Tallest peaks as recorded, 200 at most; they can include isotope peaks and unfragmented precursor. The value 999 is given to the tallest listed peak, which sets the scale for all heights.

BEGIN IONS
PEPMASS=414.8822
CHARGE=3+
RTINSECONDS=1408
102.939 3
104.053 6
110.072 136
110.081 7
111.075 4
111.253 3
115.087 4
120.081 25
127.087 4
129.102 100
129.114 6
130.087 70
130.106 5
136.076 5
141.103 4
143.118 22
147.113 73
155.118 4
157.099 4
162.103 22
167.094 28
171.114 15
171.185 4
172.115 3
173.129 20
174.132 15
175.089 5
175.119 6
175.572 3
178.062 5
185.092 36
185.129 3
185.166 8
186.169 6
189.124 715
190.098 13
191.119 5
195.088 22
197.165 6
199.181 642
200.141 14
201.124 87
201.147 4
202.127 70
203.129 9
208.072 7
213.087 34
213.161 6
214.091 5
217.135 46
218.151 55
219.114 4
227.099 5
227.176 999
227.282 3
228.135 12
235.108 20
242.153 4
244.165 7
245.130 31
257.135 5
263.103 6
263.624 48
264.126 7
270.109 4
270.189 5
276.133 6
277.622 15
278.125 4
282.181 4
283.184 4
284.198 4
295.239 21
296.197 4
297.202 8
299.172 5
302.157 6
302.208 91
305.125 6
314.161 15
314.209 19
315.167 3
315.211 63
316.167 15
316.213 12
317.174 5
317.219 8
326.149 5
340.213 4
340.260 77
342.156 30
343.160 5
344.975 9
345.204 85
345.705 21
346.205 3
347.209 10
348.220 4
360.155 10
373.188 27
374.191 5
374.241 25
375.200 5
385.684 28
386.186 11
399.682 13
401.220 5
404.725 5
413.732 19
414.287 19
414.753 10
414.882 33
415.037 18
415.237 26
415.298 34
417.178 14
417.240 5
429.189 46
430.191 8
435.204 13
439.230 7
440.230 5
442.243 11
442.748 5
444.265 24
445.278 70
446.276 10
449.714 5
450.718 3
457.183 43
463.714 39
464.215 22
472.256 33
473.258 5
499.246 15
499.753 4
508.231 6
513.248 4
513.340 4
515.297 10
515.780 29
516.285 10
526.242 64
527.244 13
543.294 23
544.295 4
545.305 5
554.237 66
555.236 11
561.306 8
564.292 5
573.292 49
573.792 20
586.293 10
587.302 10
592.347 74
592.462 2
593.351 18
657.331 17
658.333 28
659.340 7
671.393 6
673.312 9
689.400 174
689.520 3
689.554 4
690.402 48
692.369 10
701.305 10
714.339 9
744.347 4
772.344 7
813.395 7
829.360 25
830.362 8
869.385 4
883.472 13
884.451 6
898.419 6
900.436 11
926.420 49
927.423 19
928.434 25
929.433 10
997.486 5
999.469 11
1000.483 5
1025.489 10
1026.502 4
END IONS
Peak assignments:
* 147.113 = y1
* 218.151 = y2
* 374.241 = y4
* 445.278 = y5
* 592.347 = y6
* 689.400 = y7
* 345.204 = y7(2+)
* 883.472 = y9
* 442.243 = y9(2+)
* 515.780 = y10(2+)
* 573.292 = y11(2+)
* 213.087 = b2
* 360.155 = b3
* 417.178 = b4
* 554.237 = b5
* 277.622 = b5(2+)
* 326.149 = b6(2+)
* 399.682 = b7(2+)
* 435.204 = b8(2+)
* 926.420 = b9
* 463.714 = b9(2+)
* 1025.489 = b10
* 513.248 = b10(2+)
* 129.102 = y1-H2O
* 130.087 = y1-NH3
* 200.141 = y2-H2O
* 201.124 = y2-NH3
* 564.292 = y11-H2O(2+)
* 185.092 = a2
* 526.242 = a5
* 898.419 = a9
* 997.486 = a10
* 414.882 = precursor(3+)
* 228.135 = internal-AGV
* 276.133 = internal-FAG
* 299.172 = internal-AGVA
* 316.167 = internal-PFA
* 342.156 = internal-FGH
* 373.188 = internal-PFAG
* 457.183 = internal-DFGH
* 472.256 = internal-PFAGV
* 543.294 = internal-PFAGVA
* 110.072 = imm. H
* 120.081 = imm. F
* 111.075 = imm. H M+1
* 130.106 = y1-H2O M+1
* 214.091 = b2 M+1
* 278.125 = b5(2+) M+1
* 343.160 = internal-FGH M+1
* 345.705 = y7(2+) M+1
* 346.205 = y7(2+) M+2
* 374.191 = internal-PFAG M+1
* 442.748 = y9(2+) M+1
* 464.215 = b9(2+) M+1
* 473.258 = internal-PFAGV M+1
* 516.285 = y10(2+) M+1
* 527.244 = a5 M+1
* 544.295 = internal-PFAGVA M+1
* 555.236 = b5 M+1
* 573.792 = y11(2+) M+1
* 593.351 = y6 M+1
* 690.402 = y7 M+1
* 927.423 = b9 M+1
Leading candidate: PDFGHPFAGVAK
Conf.: secure, 99%
Other possibilities: nothing close
Modified residues: none
Monoisotopic mass: 1241.6193 Da
Precursor error: +4.4 ppm
Share of listed intensity explained: 33%
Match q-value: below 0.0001
Protein match: Rubrerythrin diiron-binding domain-containing protein (MMP1608, Q6LWU6)
Taxon: Methanococcus maripaludis
Order taken from the database: none

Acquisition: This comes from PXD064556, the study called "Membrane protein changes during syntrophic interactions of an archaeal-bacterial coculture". Organisms in this study: Nitratidesulfovibrio vulgaris str. Hildenborough and Methanococcus maripaludis S2. Sample details: treatment: monoculture; material: whole cells; medium: CCMA medium, anaerobic, 37 °C; time: stationary phase. Proteins were subjected to digestion with trypsin. For these measurements the instrument was Orbitrap Exploris 480 and fragmentation was done by HCD.